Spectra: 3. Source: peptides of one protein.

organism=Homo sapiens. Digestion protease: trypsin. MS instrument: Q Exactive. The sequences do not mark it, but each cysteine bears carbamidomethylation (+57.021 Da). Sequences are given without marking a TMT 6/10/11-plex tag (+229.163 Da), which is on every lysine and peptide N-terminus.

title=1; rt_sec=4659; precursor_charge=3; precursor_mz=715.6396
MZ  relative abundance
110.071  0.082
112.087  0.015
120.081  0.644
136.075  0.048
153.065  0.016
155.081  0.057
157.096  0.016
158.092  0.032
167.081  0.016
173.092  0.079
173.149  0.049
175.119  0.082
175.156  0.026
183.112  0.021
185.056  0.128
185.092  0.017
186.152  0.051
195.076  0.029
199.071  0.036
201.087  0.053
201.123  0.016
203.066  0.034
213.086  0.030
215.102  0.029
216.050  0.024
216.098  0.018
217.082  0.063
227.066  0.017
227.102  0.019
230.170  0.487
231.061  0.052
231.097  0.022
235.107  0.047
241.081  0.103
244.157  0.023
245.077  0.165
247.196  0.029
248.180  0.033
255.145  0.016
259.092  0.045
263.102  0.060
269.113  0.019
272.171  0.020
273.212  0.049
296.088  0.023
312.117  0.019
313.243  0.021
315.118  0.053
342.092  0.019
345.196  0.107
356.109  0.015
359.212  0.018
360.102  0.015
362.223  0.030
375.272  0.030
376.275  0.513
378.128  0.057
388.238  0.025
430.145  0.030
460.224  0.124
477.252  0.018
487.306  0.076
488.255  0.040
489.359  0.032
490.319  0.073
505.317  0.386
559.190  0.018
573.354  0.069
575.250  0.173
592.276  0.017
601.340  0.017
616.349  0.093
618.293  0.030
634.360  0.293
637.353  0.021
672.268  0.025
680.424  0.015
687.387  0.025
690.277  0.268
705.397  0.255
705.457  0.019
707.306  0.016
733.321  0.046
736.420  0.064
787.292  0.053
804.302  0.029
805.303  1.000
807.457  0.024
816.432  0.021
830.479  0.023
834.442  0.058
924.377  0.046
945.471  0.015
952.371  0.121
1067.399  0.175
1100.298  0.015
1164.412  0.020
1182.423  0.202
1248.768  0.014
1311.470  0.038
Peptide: DDDDDFDDEEAEEK
Conf.: 99%
Close rivals: none close
Fragment assignments: 376.275 = y1 | 505.317 = y2 | 634.360 = y3 | 705.397 = y4 | 834.442 = y5 | 345.196 = b1 | 460.224 = b2 | 575.250 = b3 | 690.277 = b4 | 805.303 = b5 | 952.371 = b6 | 1067.399 = b7 | 1182.423 = b8 | 1311.470 = b9 | 487.306 = y2-H2O | 244.157 = y2-H2O²⁺ | 616.349 = y3-H2O | 687.387 = y4-H2O | 816.432 = y5-H2O | 945.471 = y6-H2O | 672.268 = b4-H2O | 787.292 = b5-H2O | 1164.412 = b8-H2O | 924.377 = a6 | 173.092 = int. EA-CO | 201.087 = int. EA | 203.066 = int. DD-CO | 217.082 = int. DE-CO | 227.066 = int. DE-H2O | 231.061 = int. DD | 231.097 = int. EE-CO | 235.107 = int. DF-CO | 241.081 = int. EE-H2O | 245.077 = int. DE | 259.092 = int. EE | 263.102 = int. DF | 342.092 = int. DDE-H2O | 360.102 = int. DDE | 378.128 = int. DDF | 120.081 = immonium F | 230.170 = intact tag

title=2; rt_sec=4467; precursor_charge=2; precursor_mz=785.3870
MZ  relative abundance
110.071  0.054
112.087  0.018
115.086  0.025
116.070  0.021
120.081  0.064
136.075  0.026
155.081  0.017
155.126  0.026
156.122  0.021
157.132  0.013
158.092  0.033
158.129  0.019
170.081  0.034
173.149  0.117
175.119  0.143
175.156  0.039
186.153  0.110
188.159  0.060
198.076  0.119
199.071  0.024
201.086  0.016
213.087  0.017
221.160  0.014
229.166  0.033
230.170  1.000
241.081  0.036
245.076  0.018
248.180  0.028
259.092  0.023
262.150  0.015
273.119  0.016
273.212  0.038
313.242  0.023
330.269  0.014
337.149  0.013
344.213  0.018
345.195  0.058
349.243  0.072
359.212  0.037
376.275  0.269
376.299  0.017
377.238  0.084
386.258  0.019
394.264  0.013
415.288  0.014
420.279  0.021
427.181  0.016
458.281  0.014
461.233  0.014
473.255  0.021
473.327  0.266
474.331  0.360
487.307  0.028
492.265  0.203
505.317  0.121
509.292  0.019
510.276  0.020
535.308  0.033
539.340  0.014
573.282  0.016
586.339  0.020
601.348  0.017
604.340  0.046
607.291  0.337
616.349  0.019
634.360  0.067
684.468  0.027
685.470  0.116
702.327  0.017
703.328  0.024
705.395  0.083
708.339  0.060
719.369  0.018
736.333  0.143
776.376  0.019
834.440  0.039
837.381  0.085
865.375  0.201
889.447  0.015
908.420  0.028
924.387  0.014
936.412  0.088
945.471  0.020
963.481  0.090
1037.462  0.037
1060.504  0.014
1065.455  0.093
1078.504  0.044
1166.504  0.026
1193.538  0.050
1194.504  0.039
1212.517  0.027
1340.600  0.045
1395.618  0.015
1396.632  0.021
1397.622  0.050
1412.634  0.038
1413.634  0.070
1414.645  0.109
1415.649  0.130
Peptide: FDDEEAEEK
Conf.: 99%
Close rivals: none close
Fragment assignments: 376.275 = y1 | 505.317 = y2 | 634.360 = y3 | 705.395 = y4 | 834.440 = y5 | 963.481 = y6 | 1078.504 = y7 | 1193.538 = y8 | 377.238 = b1 | 492.265 = b2 | 607.291 = b3 | 736.333 = b4 | 865.375 = b5 | 936.412 = b6 | 1065.455 = b7 | 1194.504 = b8 | 487.307 = y2-H2O | 616.349 = y3-H2O | 945.471 = y6-H2O | 1060.504 = y7-H2O | 349.243 = a1 | 708.339 = a4 | 837.381 = a5 | 908.420 = a6 | 1037.462 = a7 | 1166.504 = a8 | 776.376 = precursor-H2O²⁺ | 120.081 = immonium F | 230.170 = intact tag

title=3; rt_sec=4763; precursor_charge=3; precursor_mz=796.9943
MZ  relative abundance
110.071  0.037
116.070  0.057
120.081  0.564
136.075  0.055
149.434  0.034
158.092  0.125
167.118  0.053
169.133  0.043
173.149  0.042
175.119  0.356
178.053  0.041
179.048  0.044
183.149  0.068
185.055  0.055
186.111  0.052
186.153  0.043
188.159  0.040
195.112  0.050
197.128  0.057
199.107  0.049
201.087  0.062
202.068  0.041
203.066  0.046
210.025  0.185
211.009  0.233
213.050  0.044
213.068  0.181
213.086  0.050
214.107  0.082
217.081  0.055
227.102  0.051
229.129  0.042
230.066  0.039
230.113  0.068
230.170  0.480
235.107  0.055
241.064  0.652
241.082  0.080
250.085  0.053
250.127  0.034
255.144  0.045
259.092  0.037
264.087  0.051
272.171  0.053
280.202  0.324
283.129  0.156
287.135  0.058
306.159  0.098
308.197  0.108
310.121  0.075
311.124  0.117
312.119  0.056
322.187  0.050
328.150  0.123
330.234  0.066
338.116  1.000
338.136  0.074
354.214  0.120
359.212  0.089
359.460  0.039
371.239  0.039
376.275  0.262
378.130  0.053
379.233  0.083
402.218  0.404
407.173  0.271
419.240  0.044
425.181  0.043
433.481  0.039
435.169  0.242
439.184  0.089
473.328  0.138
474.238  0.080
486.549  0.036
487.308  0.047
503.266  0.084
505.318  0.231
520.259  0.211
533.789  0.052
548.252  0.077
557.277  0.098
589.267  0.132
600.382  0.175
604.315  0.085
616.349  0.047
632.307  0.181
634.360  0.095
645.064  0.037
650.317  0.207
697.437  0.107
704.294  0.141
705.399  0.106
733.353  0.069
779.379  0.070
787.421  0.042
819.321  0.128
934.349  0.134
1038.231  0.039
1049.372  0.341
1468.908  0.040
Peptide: EDDDDDDFDDEEAEEK
Conf.: 99%
Close rivals: none close
Fragment assignments: 376.275 = y1 | 505.318 = y2 | 634.360 = y3 | 705.399 = y4 | 359.212 = b1 | 474.238 = b2 | 589.267 = b3 | 704.294 = b4 | 819.321 = b5 | 934.349 = b6 | 1049.372 = b7 | 487.308 = y2-H2O | 616.349 = y3-H2O | 378.130 = int. DDF | 120.081 = immonium F | 230.170 = intact tag

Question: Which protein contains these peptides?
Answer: Nucleophosmin (NPM1, P06748).

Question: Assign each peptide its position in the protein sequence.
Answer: EDDDDDDFDDEEAEEK (174-189), DDDDDFDDEEAEEK (176-189), FDDEEAEEK (181-189).

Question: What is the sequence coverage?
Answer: 16/294 residues (5%).